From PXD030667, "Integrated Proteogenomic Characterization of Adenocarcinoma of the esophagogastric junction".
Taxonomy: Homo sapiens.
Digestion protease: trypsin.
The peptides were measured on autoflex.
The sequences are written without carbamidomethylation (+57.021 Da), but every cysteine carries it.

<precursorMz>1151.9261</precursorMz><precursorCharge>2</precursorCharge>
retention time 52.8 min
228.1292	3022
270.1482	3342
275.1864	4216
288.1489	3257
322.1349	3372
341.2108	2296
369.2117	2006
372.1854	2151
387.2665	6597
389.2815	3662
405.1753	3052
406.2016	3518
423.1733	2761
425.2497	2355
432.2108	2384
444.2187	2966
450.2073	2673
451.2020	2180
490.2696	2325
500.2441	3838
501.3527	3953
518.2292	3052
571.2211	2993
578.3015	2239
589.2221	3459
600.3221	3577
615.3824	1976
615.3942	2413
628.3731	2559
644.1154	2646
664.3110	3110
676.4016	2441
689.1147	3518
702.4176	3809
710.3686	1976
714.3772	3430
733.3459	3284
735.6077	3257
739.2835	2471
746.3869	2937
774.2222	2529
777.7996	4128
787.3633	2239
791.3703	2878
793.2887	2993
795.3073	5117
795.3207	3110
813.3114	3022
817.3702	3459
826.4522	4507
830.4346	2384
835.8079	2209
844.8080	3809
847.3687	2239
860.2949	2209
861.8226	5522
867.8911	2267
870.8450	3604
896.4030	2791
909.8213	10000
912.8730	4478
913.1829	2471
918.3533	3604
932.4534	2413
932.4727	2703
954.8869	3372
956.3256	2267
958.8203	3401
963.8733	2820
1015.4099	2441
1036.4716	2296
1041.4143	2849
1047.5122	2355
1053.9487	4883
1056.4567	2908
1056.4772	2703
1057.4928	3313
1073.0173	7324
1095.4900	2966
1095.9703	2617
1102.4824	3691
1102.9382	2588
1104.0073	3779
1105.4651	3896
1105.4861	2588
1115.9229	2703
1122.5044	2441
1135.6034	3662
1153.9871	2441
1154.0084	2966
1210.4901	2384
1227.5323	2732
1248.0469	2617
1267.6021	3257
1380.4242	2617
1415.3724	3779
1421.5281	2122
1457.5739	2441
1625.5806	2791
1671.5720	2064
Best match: LSSVMCDS[+79.9663]DES[+79.9663]DDSDILVR
Estimated probability: 0.85
Elemental formula: C84H141N23O44P2S2 | Theoretical neutral mass: 2301.8419 Da | Error: -1.9 ppm | Explained intensity: 13% | Cleavages seen: 6 of 18 | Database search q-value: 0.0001 | Precursor neutral mass: 2301.838 Da | Order taken from the database: L1-V4, M5-C6, D7-S11, D15-I16, L17-R19
Fragment ions: {"b(3)-H2O": 270.1482, "b(4)-H2O": 369.2117, "y(3)": 387.2665, "y(5)": 615.3824, "y(6)": 702.4176, "y(15)-H3PO4++": 909.8213, "y(8)": 932.4727, "y(15)++": 958.8203, "precursor-H3PO4++": 1102.9382, "y(10)-H2O": 1210.4901, "y(13)": 1625.5806}